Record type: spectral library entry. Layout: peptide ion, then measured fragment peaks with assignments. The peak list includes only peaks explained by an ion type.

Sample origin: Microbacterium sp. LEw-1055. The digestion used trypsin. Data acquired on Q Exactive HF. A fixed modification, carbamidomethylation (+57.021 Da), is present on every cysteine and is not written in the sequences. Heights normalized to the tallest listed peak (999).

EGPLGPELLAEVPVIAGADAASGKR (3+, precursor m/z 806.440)
- 1212.673:999 [y(13)]
- 903.464:562 [y(10)]
- 197.129:515 [internal VP]
- 169.134:489 [internal VP-CO]
- 832.431:425 [y(9)]
- 1016.543:326 [y(11)]
- 227.103:325 [internal PE]
- 340.186:291 [internal PEL]
- 266.114:271 [b(3)-H2O]
- 284.124:268 [b(3)]
- 589.340:143 [y(6)]
- 369.212:127 [a(4)]
- 775.406:114 [y(8)]
- 175.119:110 [y(1)]
- 653.351:107 [internal PELLAE]
- 187.071:101 [b(2)]
- 201.087:97 [internal AE]
- 310.212:86 [internal PVI]
- 379.198:86 [b(4)-H2O]
- 185.129:86 [internal LA]
- 447.268:83 [y(4)]
- 397.214:83 [b(4)]
- 1205.647:81 [b(12)]
- 704.366:75 [y(7)]
- 243.134:75 [internal EL]
Est. probability: 0.99